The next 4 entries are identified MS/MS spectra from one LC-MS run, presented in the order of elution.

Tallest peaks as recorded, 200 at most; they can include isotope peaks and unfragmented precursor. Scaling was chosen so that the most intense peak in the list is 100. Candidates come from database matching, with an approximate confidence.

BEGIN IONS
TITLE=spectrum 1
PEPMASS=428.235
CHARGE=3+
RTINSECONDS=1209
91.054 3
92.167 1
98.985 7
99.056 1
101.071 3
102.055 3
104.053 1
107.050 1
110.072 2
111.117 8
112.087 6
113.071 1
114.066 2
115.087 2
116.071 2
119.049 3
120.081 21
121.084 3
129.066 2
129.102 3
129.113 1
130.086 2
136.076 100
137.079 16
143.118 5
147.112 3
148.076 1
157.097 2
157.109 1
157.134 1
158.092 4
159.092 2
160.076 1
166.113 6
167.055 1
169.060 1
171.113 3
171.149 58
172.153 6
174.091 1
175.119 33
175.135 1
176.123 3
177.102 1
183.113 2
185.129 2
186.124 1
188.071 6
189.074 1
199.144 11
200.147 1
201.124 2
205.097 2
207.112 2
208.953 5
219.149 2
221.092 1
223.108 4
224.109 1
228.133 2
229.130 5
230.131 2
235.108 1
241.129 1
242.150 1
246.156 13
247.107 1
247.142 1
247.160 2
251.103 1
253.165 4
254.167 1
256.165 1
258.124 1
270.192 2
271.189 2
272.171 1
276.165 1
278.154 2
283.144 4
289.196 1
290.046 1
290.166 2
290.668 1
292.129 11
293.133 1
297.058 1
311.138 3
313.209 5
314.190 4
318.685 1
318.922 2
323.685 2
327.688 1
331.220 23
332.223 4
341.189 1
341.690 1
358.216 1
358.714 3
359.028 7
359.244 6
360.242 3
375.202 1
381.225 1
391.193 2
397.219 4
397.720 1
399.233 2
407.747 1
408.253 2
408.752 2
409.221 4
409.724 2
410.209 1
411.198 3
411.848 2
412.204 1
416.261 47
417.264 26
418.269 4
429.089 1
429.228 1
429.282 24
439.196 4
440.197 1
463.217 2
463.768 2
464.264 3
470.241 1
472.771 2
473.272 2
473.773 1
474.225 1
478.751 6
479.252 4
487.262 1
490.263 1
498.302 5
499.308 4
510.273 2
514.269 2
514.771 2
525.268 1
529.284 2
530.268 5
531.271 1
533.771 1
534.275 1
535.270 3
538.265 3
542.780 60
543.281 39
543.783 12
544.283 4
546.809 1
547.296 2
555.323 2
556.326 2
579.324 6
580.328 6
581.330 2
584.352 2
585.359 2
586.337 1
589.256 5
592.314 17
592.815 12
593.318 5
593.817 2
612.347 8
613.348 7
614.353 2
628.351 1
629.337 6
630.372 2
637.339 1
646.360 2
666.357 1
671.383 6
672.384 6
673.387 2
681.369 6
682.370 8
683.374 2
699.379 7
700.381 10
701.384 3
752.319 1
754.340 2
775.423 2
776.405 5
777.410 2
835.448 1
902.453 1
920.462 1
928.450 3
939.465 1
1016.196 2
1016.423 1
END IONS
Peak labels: 175.119 -> y(1), 331.220 -> y(2), 166.113 -> y(2) 2+, 547.296 -> y(4), 646.360 -> y(5), 323.685 -> y(5) 2+, 397.219 -> y(6) 2+, 478.751 -> y(7) 2+, 514.269 -> y(8) 2+, 542.780 -> y(9) 2+, 592.314 -> y(10) 2+, 199.144 -> b(2), 256.165 -> b(3), 490.263 -> b(5), 637.339 -> b(6), 157.109 -> y(1)-H2O, 158.092 -> y(1)-NH3, 313.209 -> y(2)-H2O, 314.190 -> y(2)-NH3, 529.284 -> y(4)-H2O, 530.268 -> y(4)-NH3, 628.351 -> y(5)-H2O, 629.337 -> y(5)-NH3, 775.423 -> y(6)-H2O, 776.405 -> y(6)-NH3, 939.465 -> y(7)-NH3, 470.241 -> y(7)-NH3 2+, 533.771 -> y(9)-H2O 2+, 171.149 -> a(2), 101.071 -> internal GA-CO, 129.066 -> internal GA, 129.102 -> internal VG-CO, 157.097 -> internal VG, 183.113 -> internal VT-H2O, 201.124 -> internal VT, 207.112 -> internal AY-CO, 219.149 -> internal FV-CO, 228.133 -> internal VGA, 235.108 -> internal AY, 247.142 -> internal FV, 283.144 -> internal YF-CO, 292.129 -> internal GAY, 311.138 -> internal YF, 410.209 -> internal YFV, 439.196 -> internal GAYF, 463.217 -> internal FVTD, 112.087 -> Imm-R-NH3, 120.081 -> Imm-F, 129.113 -> Imm-R, 136.076 -> Imm-Y, 121.084 -> Imm-F isotope, 137.079 -> Imm-Y isotope, 172.153 -> a(2) isotope, 176.123 -> y(1) isotope, 200.147 -> b(2) isotope, 293.133 -> internal GAY isotope, 332.223 -> y(2) isotope, 397.720 -> y(6) 2+ isotope, 440.197 -> internal GAYF isotope, 479.252 -> y(7) 2+ isotope, 514.771 -> y(8) 2+ isotope, 531.271 -> y(4)-NH3 isotope, 534.275 -> y(9)-H2O 2+ isotope, 543.281 -> y(9) 2+ isotope, 543.783 -> y(9) 2+ 2nd isotope, 544.283 -> y(9) 2+ 3rd isotope, 592.815 -> y(10) 2+ isotope, 593.318 -> y(10) 2+ 2nd isotope, 593.817 -> y(10) 2+ 3rd isotope, 777.410 -> y(6)-NH3 isotope
Possible peptides:
1. VVGAYFVTDRR - 99%

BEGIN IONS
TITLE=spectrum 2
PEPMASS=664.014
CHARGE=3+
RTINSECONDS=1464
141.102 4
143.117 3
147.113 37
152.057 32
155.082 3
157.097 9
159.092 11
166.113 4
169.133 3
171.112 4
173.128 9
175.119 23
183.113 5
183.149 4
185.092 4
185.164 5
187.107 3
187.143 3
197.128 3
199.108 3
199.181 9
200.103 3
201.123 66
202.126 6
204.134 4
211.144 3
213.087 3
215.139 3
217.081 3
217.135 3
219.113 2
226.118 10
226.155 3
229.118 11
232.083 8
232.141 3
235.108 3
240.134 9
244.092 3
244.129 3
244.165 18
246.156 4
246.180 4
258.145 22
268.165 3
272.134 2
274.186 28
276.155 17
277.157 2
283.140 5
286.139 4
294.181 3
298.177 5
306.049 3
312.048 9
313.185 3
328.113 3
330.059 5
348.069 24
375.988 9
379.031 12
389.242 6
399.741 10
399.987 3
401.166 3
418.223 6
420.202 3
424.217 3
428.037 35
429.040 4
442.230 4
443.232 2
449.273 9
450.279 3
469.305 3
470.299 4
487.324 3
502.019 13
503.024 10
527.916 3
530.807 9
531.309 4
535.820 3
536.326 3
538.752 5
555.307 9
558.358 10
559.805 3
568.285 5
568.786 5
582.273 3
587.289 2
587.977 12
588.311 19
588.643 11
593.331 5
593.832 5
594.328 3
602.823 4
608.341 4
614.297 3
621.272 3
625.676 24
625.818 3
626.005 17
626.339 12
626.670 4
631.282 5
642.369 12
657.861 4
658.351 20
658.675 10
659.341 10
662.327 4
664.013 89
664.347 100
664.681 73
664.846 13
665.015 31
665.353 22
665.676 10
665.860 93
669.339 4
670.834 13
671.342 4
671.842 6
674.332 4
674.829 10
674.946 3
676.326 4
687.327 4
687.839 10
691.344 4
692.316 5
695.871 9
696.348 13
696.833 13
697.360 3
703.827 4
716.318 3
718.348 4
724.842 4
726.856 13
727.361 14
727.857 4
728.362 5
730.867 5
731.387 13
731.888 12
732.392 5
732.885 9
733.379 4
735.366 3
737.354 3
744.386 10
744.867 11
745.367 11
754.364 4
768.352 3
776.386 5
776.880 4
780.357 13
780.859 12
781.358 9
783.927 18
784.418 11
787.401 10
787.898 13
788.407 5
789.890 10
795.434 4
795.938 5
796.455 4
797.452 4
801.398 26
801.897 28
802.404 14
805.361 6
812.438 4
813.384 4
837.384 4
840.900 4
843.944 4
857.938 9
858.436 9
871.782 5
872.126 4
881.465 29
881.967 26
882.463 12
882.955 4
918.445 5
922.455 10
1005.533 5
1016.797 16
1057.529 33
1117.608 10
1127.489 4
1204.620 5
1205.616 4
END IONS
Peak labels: 147.113 -> y(1), 276.155 -> y(2), 389.242 -> y(3), 535.820 -> y(9) 2+, 593.331 -> y(10) 2+, 657.861 -> y(11) 2+, 731.387 -> y(12) 2+, 795.434 -> y(13) 2+, 881.465 -> y(15) 2+, 587.977 -> y(15) 3+, 229.118 -> b(2), 286.139 -> b(3), 401.166 -> b(4), 676.326 -> b(6), 805.361 -> b(7), 538.752 -> b(9) 2+, 587.289 -> b(10) 2+, 744.867 -> b(13) 2+, 801.398 -> b(14) 2+, 857.938 -> b(15) 2+, 922.455 -> b(16) 2+, 843.944 -> y(14)-H2O 2+, 687.327 -> b(12)-H2O 2+, 201.123 -> a(2), 258.145 -> a(3), 664.013 -> parent 3+, 202.126 -> a(2) isotope, 277.157 -> y(2) isotope, 536.326 -> y(9) 2+ isotope, 588.311 -> y(15) 3+ isotope, 588.643 -> y(15) 3+ 2nd isotope, 593.832 -> y(10) 2+ isotope, 594.328 -> y(10) 2+ 2nd isotope, 664.347 -> parent 3+ isotope, 664.681 -> parent 3+ 2nd isotope, 665.015 -> parent 3+ 3rd isotope, 731.888 -> y(12) 2+ isotope, 732.392 -> y(12) 2+ 2nd isotope, 745.367 -> b(13) 2+ isotope, 795.938 -> y(13) 2+ isotope, 801.897 -> b(14) 2+ isotope, 802.404 -> b(14) 2+ 2nd isotope, 858.436 -> b(15) 2+ isotope, 881.967 -> y(15) 2+ isotope, 882.463 -> y(15) 2+ 2nd isotope
Possible peptides:
1. DLGDKFEDRPFAPIIEK - 99%

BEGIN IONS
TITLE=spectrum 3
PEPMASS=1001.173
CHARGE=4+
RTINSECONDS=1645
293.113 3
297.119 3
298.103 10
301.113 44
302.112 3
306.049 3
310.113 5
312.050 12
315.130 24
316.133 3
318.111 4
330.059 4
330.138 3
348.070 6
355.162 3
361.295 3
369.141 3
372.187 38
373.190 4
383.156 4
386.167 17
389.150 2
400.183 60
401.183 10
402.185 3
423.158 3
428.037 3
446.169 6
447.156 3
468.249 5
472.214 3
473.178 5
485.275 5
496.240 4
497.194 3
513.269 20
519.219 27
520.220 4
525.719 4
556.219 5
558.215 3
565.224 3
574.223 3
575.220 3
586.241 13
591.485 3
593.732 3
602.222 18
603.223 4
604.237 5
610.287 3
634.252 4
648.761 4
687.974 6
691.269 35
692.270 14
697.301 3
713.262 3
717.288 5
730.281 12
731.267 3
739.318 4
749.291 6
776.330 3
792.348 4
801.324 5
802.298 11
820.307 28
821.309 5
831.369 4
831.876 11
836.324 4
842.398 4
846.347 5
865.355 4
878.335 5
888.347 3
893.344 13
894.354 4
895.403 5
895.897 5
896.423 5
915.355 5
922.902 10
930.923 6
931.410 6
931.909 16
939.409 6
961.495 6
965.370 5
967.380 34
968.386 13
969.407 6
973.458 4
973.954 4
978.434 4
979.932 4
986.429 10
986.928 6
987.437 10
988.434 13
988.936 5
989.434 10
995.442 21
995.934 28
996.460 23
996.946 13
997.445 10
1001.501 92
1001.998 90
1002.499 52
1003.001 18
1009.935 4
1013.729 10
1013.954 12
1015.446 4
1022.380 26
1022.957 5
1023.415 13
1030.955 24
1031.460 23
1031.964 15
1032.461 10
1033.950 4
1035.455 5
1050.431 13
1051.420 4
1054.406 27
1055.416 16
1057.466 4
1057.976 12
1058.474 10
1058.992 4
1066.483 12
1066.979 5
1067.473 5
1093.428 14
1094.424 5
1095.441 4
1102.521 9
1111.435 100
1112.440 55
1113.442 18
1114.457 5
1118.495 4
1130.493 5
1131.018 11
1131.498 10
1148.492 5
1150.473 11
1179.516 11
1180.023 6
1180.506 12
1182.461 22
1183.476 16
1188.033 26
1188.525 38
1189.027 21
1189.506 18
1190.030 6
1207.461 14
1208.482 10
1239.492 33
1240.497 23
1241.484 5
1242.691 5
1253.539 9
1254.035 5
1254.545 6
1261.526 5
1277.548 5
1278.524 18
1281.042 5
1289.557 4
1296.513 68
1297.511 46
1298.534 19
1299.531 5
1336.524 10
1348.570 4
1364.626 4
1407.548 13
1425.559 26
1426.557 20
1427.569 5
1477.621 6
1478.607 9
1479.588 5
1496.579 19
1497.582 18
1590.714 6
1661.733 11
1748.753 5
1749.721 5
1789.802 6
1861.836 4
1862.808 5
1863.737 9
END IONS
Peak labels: 519.219 -> y(4), 634.252 -> y(5), 691.269 -> y(6), 820.307 -> y(7), 967.380 -> y(8), 1054.406 -> y(9), 1111.435 -> y(10), 556.219 -> y(10) 2+, 1182.461 -> y(11), 1239.492 -> y(12), 1296.513 -> y(13), 648.761 -> y(13) 2+, 1425.559 -> y(14), 1496.579 -> y(15), 301.113 -> b(3), 400.183 -> b(4), 513.269 -> b(5), 842.398 -> b(8), 1118.495 -> b(10), 1789.802 -> b(16), 895.403 -> b(16) 2+, 930.923 -> b(17) 2+, 995.442 -> b(18) 2+, 1030.955 -> b(19) 2+, 1066.483 -> b(20) 2+, 1130.493 -> b(21) 2+, 1188.033 -> b(22) 2+, 1253.539 -> b(23) 2+, 802.298 -> y(7)-H2O, 1093.428 -> y(10)-H2O, 1407.548 -> y(14)-H2O, 383.156 -> b(4)-NH3, 496.240 -> b(5)-NH3, 610.287 -> b(6)-NH3, 986.429 -> b(18)-H2O 2+, 1057.466 -> b(20)-H2O 2+, 1057.976 -> b(20)-NH3 2+, 1179.516 -> b(22)-NH3 2+, 372.187 -> a(4), 485.275 -> a(5), 293.113 -> internal YE, 310.113 -> internal GDH, 315.130 -> internal AQD, 318.111 -> internal DMA, 330.138 -> internal NSQ, 386.167 -> internal AAQD, 389.150 -> internal MAEG, 446.169 -> internal AQDM, 447.156 -> internal DMAE, 472.214 -> internal EDRA, 473.178 -> internal GDHY, 316.133 -> internal AQD isotope, 373.190 -> a(4) isotope, 401.183 -> b(4) isotope, 402.185 -> b(4) 2nd isotope, 520.220 -> y(4) isotope, 692.270 -> y(6) isotope, 821.309 -> y(7) isotope, 895.897 -> b(16) 2+ isotope, 968.386 -> y(8) isotope, 986.928 -> b(18)-H2O 2+ isotope, 987.437 -> b(18)-H2O 2+ 2nd isotope, 1031.460 -> b(19) 2+ isotope, 1031.964 -> b(19) 2+ 2nd isotope, 1032.461 -> b(19) 2+ 3rd isotope, 1055.416 -> y(9) isotope, 1058.474 -> b(20)-NH3 2+ isotope, 1066.979 -> b(20) 2+ isotope, 1067.473 -> b(20) 2+ 2nd isotope, 1094.424 -> y(10)-H2O isotope, 1112.440 -> y(10) isotope, 1113.442 -> y(10) 2nd isotope, 1180.023 -> b(22)-NH3 2+ isotope, 1188.525 -> b(22) 2+ isotope, 1189.027 -> b(22) 2+ 2nd isotope, 1240.497 -> y(12) isotope, 1254.035 -> b(23) 2+ isotope, 1254.545 -> b(23) 2+ 2nd isotope, 1297.511 -> y(13) isotope, 1426.557 -> y(14) isotope, 1427.569 -> y(14) 2nd isotope, 1497.582 -> y(15) isotope
Possible peptides:
1. GENVINSQFEEDRAAEAEAAQDMAEGGAGSFEGDHYEA - 99%

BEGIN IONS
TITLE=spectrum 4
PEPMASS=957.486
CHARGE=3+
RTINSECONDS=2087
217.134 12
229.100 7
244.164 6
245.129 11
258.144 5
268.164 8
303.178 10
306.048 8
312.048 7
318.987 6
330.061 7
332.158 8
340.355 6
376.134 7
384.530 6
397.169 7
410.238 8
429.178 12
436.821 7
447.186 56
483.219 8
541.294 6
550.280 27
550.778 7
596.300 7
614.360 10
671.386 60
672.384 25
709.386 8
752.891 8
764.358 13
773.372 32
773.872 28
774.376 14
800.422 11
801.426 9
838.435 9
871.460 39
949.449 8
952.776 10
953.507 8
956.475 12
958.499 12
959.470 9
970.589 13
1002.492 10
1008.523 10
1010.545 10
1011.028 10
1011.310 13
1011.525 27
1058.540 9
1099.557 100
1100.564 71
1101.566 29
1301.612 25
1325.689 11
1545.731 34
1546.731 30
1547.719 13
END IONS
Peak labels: 303.178 -> y(2), 614.360 -> y(5), 671.386 -> y(6), 800.422 -> y(7), 871.460 -> y(8), 1002.492 -> y(9), 1099.557 -> y(10), 550.280 -> y(10) 2+, 1301.612 -> y(12), 1545.731 -> y(14), 773.372 -> y(14) 2+, 268.164 -> b(3), 410.238 -> b(5), 1008.523 -> b(11), 764.358 -> y(14)-H2O 2+, 217.134 -> internal FP-CO, 229.100 -> internal PM, 245.129 -> internal FP, 332.158 -> internal PFS, 429.178 -> internal PMAE, 447.186 -> internal PFSD, 483.219 -> internal PAAGAD, 550.778 -> y(10) 2+ isotope, 672.384 -> y(6) isotope, 773.872 -> y(14) 2+ isotope, 774.376 -> y(14) 2+ 2nd isotope, 801.426 -> y(7) isotope, 1100.564 -> y(10) isotope, 1101.566 -> y(10) 2nd isotope, 1546.731 -> y(14) isotope
Possible peptides:
1. GLPAAGADLIELGFPFSDPMAEGPTIQR - 90%

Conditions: The material is from Caulobacter vibrioides NA1000. The study examines three hipBA toxin-antitoxin modules in Caulobacter crescentus and their role in antibiotic persistence and phosphorylation of aminoacyl-tRNA synthetases. These runs are an initial phosphoproteome of unstressed wild-type NA1000 in exponential growth, analysed as strong cation exchange fractions enriched for phosphopeptides. Experimental condition: strain: NA1000; material: cells; genotype: wild type; time: exponential phase; medium: PYE; extract: SCX fraction, IMAC phosphopeptide enrichment. The proteins were cleaved with trypsin. Instrument used: Q Exactive. Fragmentation used: HCD.